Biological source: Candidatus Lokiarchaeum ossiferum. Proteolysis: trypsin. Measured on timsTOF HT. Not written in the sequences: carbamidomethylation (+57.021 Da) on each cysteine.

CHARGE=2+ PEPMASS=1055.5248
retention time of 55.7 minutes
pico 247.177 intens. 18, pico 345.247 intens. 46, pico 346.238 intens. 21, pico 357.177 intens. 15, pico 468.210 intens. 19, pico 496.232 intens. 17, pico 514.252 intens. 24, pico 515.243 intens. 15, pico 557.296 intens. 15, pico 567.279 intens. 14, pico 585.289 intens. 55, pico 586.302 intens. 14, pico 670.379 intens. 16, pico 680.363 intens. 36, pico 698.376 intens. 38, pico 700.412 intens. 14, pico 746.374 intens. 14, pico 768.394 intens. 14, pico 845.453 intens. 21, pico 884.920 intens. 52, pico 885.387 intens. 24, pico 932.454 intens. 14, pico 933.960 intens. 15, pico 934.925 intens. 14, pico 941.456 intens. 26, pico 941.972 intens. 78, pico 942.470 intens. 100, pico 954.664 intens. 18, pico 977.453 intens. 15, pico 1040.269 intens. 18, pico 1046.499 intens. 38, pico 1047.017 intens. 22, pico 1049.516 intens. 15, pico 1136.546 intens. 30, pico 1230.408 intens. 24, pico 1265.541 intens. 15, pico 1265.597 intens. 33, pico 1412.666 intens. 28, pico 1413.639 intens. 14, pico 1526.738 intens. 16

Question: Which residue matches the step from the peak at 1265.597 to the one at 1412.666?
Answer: Measured gap 147.069 versus residue mass 147.068: a match to phenylalanine (F).

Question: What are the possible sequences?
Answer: EVIN(deam)GALFESESDEMIVVK
P(correct): 95%

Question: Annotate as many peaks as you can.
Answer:
345.247 → y3+
357.177 → internal-IN(deam)GA
496.232 → b5-H2O+
514.252 → b5+
557.296 → a6+
567.279 → b6-H2O+
585.289 → b6+
670.379 → a7+
680.363 → b7-H2O+
698.376 → b7+
700.412 → y6-H2O+
845.453 → b8+
884.920 → y16++
932.454 → y17-H2O++
941.456 → y17++
1046.499 → parent-H2O++
1047.017 → parent-NH3++
1049.516 → y9+
1136.546 → y10+
1265.597 → y11+
1412.666 → y12+

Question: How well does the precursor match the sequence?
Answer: Calculated m/z: 1055.5167; error: +7.7 ppm.

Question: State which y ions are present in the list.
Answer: y3, y9, y10, y11, y12, y16 and y17.